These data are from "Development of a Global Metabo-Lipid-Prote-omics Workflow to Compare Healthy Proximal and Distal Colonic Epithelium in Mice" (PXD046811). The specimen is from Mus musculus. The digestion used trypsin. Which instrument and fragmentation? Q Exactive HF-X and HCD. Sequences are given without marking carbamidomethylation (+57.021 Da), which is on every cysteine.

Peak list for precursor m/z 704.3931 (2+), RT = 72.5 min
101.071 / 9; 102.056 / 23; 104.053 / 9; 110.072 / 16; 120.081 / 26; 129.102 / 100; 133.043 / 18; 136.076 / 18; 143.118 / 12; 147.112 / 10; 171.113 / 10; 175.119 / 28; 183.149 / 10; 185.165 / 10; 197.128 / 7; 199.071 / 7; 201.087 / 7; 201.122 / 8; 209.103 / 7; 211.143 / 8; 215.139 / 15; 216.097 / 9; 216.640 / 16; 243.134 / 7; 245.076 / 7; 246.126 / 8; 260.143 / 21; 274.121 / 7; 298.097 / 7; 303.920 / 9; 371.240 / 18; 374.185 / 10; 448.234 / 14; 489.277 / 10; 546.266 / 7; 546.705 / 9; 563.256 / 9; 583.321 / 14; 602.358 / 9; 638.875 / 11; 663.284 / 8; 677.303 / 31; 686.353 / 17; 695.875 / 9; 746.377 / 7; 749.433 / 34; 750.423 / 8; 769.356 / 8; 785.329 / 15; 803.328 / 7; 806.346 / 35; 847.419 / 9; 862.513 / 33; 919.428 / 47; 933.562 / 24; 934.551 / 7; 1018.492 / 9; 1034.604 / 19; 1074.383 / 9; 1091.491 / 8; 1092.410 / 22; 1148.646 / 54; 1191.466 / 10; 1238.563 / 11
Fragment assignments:
| m/z | ion |
|---|---|
| 175.119 | y1+ +R |
| 489.277 | y4+ +NIS |
| 602.358 | y5+ +I |
| 749.433 | y6+ +F |
| 862.513 | y7+ +I |
| 933.562 | y8+ +A |
| 1034.604 | y9+ +T |
| 1148.646 | y10+ +N |
| 638.875 | y11++ +K |
| 260.143 | b2+ +MK |
| 374.185 | b3+ +N |
| 546.266 | b5+ +TA |
| 695.875 | p-NH3++ |
| 104.053 | immonium M |
| 120.081 | immonium F |
Assignment: MKNTAIFINISR 0.99
Modifications: none | Elemental formula: C62H106N18O17S | Calculated monoisotopic mass: 1406.7704 Da | Precursor error: +0.9 ppm | Matched intensity: 30% | Backbone bonds with an ion: 9 of 11 | Protein match: Glyoxylate reductase/hydroxypyruvate reductase (Grhpr, Q91Z53) | Residues the ladder does not order: N9-S11